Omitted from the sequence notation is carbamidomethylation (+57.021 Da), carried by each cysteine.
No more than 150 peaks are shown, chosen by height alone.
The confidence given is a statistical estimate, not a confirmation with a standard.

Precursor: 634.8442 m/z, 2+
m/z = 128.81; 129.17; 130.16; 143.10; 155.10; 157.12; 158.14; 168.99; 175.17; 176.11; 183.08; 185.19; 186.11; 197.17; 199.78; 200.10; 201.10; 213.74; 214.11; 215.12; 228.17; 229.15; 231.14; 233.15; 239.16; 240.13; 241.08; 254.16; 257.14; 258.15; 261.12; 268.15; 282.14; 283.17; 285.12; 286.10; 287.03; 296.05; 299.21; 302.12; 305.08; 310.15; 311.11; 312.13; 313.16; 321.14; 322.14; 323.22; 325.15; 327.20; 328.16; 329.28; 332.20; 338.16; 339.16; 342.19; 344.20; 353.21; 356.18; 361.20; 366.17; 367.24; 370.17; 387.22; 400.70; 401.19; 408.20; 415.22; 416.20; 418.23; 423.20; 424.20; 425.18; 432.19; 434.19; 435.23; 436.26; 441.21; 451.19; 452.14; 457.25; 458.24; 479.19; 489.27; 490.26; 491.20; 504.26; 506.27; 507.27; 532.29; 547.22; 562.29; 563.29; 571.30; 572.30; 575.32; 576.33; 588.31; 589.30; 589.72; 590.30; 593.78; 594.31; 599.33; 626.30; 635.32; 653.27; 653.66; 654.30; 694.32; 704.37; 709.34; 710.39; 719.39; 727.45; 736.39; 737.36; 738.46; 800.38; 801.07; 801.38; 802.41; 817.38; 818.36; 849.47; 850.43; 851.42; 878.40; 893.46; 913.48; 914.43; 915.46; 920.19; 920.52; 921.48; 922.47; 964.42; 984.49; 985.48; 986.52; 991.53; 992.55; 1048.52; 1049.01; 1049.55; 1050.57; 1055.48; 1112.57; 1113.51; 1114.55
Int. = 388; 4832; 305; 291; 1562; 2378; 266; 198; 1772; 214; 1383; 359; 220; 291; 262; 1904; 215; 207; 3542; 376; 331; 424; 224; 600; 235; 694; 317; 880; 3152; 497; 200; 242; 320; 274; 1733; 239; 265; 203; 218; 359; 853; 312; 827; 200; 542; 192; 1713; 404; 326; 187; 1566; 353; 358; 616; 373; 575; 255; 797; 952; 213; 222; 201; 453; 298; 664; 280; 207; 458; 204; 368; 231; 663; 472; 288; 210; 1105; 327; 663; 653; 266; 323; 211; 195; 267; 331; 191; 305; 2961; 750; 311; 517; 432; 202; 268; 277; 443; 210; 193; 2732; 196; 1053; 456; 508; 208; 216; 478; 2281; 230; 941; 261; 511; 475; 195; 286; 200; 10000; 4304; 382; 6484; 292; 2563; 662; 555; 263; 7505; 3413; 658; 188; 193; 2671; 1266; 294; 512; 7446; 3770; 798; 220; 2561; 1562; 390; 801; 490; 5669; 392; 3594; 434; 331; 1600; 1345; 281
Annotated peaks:
- y_1, 175.17
- y_2, 322.14
- y_3, 435.23
- y_4, 506.27
- y_5, 653.27
- y_6, 800.38
- y_7, 913.48
- y_8, 984.49
- y_9, 1055.48
- y_10, 1112.57
- b_3, 214.11
- b_4, 285.12
- b_5, 356.18
- y_2-NH3, 305.08
- y_3-NH3, 418.23
- y_4-NH3, 489.27
- b_5-H2O, 338.16
- b_6-H2O, 451.19
- a_2, 129.17
- a_4, 257.14
- a_5, 328.16
- b_2 or y_1-H2O, 157.12
- y_3 13C, 436.26
- b_6-H2O 13C, 452.14
- y_4 13C, 507.27
- y_7 13C, 914.43
- y_8 13C, 985.48
- y_10 13C, 1113.51
Sequence: GVGAALFM[+15.9949]ALFR
Estimated confidence: near certain, 99%
Formula: C59H93N15O14S
Calculated mass: 1267.6747 Da
Precursor error: -0.7 ppm
Matched intensity: 34%
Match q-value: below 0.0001
Observed mass: 1267.674 Da
Stretches of unproven order: G1-V2

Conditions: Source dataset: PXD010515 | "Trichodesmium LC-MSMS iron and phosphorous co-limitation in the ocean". The biological source of the sample is Trichodesmium erythraeum IMS101. The sample: strain: IMS101. The sample was digested using trypsin. Which instrument? Orbitrap Fusion. MS2 resolution: low (0.5 m/z tolerance).